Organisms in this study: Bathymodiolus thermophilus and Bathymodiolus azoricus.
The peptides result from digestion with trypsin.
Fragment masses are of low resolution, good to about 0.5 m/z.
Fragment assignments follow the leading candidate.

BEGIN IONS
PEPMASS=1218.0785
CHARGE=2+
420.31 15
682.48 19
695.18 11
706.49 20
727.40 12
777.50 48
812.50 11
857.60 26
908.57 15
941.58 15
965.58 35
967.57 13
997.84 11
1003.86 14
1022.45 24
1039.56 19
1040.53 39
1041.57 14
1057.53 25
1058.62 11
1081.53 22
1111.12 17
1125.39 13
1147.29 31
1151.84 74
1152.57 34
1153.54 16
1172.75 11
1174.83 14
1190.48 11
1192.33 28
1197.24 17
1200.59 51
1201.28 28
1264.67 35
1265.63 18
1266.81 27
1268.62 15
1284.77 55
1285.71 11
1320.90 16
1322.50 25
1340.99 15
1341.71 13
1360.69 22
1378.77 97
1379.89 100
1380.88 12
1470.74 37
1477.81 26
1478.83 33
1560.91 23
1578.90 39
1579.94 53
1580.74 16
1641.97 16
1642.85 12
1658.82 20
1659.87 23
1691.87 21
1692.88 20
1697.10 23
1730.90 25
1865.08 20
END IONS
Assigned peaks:
420.31 → y4+
706.49 → y7+ +TGQ
777.50 → y8+ +A
908.57 → y9+ +M
965.58 → y10+ +G
1264.67 → y13+ +IAD
1378.77 → y14+ +N
1477.81 → y15+ +V
1578.90 → y16+ +T
1691.87 → y17+ +I
1125.39 → y22++
857.60 → b8+
1057.53 → b10+ +TV
1284.77 → b12+ +NI
1470.74 → b14+ +AD
1658.82 → b16+ +GM
1560.91 → y16-H2O+
727.40 → b7-NH3+
941.58 → b9-NH3+
1039.56 → b10-H2O+
1040.53 → b10-NH3+
1266.81 → b12-H2O+
1151.84 → y23-H2O++ or y12+
1041.57 → b10-NH3+ M+1
1058.62 → b10+ M+1
1265.63 → y13+ M+1
1285.71 → b12+ M+1
1379.89 → y14+ M+1
1659.87 → b16+ M+1
1692.88 → y17+ M+1
Call: DALENSNITVNIADGMATGQTSGR
Probability correct: 0.99
Mods: none
Mass error: +1.2 ppm
Backbone bonds with an ion: 12 of 23
Observed mass: 2434.142 Da
Order not shown by the fragments: D1-A2, L3-N7, A13-D14, T18-Q20, T21-R24